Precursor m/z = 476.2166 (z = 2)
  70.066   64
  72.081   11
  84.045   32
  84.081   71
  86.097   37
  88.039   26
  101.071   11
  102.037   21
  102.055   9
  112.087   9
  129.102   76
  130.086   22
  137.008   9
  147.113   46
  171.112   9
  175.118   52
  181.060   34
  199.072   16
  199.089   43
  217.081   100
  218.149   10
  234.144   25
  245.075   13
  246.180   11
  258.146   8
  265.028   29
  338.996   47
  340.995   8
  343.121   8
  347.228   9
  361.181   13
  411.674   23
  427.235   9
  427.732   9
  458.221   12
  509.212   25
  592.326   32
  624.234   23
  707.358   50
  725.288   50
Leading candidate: DEDGSTLSK
Estimated confidence: 0.98
Chemical formula: C37H62N10O19
Calculated mass: 950.4193 Da
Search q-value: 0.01
Order not fixed by the main ion series: D1-E2, G4-T6
Assignments: y1 = 147.113, y2 = 234.144, y3 = 347.228, y6 = 592.326, y7 = 707.358, b2 = 245.075, y1-H2O = 129.102, y1-NH3 = 130.086, a1 = 88.039, a2 = 217.081, Imm-E-H2O = 84.045, Imm-K-NH3 = 84.081, Imm-L/I = 86.097, Imm-E = 102.055

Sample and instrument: The study covers Macaca mulatta and Rattus norvegicus. The study develops an antibody-free, single-shot LC-MS/MS method to profile phosphorylation across the whole heat-stable tau protein, first in young versus aged rat frontal cortex and then in rhesus macaque prefrontal cortex. Macaques of different ages, young (<18 years) and aged (>18 years), including an aged animal with known low tau phosphorylation, were analysed. Each sample was run as total lysate and after TiO2 phosphopeptide enrichment, using either DTT or TCEP reduction. Sample details: material: dorsolateral prefrontal cortex; time: 28.6 years of age; age group: aged; extract: heat-stable fraction, total lysate (unenriched). Peptides were generated by digestion with trypsin. Instrument | Q Exactive.